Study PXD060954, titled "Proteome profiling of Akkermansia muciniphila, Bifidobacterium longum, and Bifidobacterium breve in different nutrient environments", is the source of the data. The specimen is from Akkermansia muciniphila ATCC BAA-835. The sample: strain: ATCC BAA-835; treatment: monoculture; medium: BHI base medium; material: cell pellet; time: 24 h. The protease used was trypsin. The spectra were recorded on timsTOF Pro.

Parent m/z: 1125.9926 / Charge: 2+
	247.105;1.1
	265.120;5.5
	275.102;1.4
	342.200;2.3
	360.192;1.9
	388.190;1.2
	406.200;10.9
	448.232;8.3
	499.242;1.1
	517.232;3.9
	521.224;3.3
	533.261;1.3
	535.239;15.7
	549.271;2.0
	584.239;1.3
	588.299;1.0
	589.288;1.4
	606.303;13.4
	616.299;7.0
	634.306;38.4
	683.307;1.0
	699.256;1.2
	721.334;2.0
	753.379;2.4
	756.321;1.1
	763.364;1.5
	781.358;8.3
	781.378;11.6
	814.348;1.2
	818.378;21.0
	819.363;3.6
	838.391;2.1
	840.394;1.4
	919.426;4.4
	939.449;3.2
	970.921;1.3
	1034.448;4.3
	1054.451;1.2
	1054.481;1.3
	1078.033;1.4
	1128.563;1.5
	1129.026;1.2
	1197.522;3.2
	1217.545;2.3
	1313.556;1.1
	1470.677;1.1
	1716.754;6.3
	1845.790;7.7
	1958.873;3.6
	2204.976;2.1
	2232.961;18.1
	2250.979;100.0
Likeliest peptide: EYIEVFGTDYDTPDGTC[Carbamidomethyl]IR
Chance of being right: 0.99
Mods: carbamidomethylation on C17
Calculated mass: 2249.9787 Da
Precursor error: -3.6 ppm
Protein match: UDP-glucose 4-epimerase (Amuc_1125, B2UR66)
Position in protein: 204-222
Protein's organism: Akkermansia muciniphila
Residues the ladder does not order: E1-Y2, C17-R19
Marked peaks: 265.120 = a(2), 275.102 = b(2)-H2O, 342.200 = int. IEV, 388.190 = b(3)-H2O, 406.200 = b(3), 448.232 = y(3), 517.232 = b(4)-H2O, 535.239 = b(4), 549.271 = y(4), 588.299 = y(5)-H2O, 606.303 = y(5), 616.299 = b(5)-H2O, 634.306 = b(5), 721.334 = y(6), 753.379 = a(6), 763.364 = b(6)-H2O, 781.378 = b(6), 818.378 = y(7), 838.391 = b(7), 919.426 = y(8), 939.449 = b(8), 970.921 = y(17)-H2O²⁺, 1034.448 = y(9), 1054.481 = b(9), 1197.522 = y(10), 1217.545 = b(10), 1716.754 = y(15), 1845.790 = y(16), 1958.873 = y(17), 2250.979 = precursor